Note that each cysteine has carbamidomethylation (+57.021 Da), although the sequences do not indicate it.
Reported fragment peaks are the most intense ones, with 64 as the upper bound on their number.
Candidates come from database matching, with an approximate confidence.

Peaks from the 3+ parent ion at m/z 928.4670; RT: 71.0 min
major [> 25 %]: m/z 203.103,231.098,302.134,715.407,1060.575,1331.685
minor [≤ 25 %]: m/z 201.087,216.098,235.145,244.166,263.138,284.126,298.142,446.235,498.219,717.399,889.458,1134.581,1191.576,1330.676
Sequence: TEAMTVVDVNTGKFVGSGGNLEETVTK
Posterior probability: 0.60
Assignments: y11 at 1134.581, y12 at 1191.576, b2 at 231.098, b3 at 302.134, b3-H2O at 284.126, a2 at 203.103, internal EA at 201.087, internal NT at 216.098

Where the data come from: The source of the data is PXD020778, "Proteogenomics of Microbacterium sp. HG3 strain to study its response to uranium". Source species: Microbacterium sp. Conditions of this sample: strain: HG3. The protein sample was treated with trypsin for digestion. These spectra were measured on Q Exactive HF.